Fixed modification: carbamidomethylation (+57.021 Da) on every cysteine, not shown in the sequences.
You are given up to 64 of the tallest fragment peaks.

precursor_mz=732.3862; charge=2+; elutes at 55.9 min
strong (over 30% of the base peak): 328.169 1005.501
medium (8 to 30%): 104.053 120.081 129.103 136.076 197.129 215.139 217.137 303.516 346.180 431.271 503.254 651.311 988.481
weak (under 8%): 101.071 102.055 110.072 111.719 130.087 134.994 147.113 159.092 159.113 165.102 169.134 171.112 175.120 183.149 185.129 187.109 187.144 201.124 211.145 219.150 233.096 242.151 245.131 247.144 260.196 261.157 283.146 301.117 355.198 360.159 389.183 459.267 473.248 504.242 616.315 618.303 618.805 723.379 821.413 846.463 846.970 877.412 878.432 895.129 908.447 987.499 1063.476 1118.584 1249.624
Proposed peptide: LTMIPSGIFNENK - very strong, 99%
Formula: C65H106N16O20S
Precursor error: +6.0 ppm
Share of listed intensity explained: 75%
From protein: Adenylosuccinate synthetase (purA, A0ABT6TRT8)
Ion assignments:
y9	1005.501
b3-H2O	328.169
imm. M	104.053
imm. F	120.081
b3	346.180
y9++	503.254
b2	215.139
int MI-CO	217.137
b2-H2O	197.129
a4	431.271
y9-NH3	988.481
y1-H2O	129.103
y5	651.311
y1	147.113
y10	1118.584
y4	504.242
a2	187.144
y8	908.447
y7	821.413
precursor-H2O++	723.379
int MI	245.131
int TM	233.096
y11	1249.624
int GI	171.112
imm. E	102.055
y11-H2O++	616.315
y1-NH3	130.087
y2	261.157
int IPSG	355.198
y9-H2O	987.499
b4	459.267
int IP-CO	183.149
int IP	211.145

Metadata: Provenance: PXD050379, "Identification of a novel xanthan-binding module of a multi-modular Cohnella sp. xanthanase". Origin (species): Cohnella sp. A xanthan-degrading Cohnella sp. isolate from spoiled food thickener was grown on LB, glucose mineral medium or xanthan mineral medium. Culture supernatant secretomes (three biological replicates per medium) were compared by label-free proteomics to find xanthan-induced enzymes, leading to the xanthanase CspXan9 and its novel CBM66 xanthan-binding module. Sample conditions: strain: 56 VKM B-36720; genome: JAZDQE000000000; material: culture supernatant (secretome); extract: in-gel tryptic digest. The peptides come from proteins digested with trypsin. Which instrument and fragmentation? Q Exactive HF and HCD.